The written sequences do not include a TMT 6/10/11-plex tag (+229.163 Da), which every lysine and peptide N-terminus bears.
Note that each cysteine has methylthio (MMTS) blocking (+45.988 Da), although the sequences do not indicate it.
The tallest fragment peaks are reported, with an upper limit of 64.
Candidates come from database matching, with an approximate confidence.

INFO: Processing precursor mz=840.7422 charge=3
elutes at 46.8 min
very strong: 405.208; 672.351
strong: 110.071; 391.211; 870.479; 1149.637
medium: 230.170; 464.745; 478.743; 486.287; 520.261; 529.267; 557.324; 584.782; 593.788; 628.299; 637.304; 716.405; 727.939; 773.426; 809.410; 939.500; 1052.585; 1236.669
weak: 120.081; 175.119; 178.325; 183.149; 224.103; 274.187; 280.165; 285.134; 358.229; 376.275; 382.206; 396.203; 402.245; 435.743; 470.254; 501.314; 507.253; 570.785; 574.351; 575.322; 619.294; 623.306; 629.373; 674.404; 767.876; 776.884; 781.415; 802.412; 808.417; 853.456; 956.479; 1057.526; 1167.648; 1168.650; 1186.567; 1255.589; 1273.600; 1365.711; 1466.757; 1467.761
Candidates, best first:
1) GAQADHFTESPLS[Phospho]PGSQVQVR, 99%
Calculated mass: 2519.2009 Da | Mass error: +1.5 ppm | Explained intensity: 81% | Precursor neutral mass: 2519.205 Da | Order taken from the database: G1-A2, P11-S13
Ion assignments: y1 175.119; y2 274.187; y3 402.245; y4 501.314; y5 629.373; y6 716.405; y7 773.426; y8 870.479; y8++ 435.743; b2 358.229; b3 486.287; b4 557.324; b5 672.351; b6 809.410; b6++ 405.208; b7 956.479; b7++ 478.743; b8 1057.526; b8++ 529.267; b9 1186.567; b9++ 593.788; b10 1273.600; b10++ 637.304; y8-NH3 853.456; y9-H3PO4 939.500; y9-H3PO4++ 470.254; y10-H3PO4 1052.585; y11-H3PO4 1149.637; y11-H3PO4++ 575.322; y12-H3PO4 1236.669; y13-H3PO4 1365.711; y14-H3PO4 1466.757; b6-H2O++ 396.203; b8-H2O++ 520.261; b9-H2O++ 584.782; b10-H2O 1255.589; b10-H2O++ 628.299; b13-H3PO4++ 776.884; a6 781.415; HF internal 285.134; immonium H 110.071; immonium F 120.081; cleaved tag 230.170; y14-H3PO4 isotope 1467.761

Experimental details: Biological source: Mus musculus. The sample was digested using trypsin. The instrument used was Orbitrap Fusion Lumos.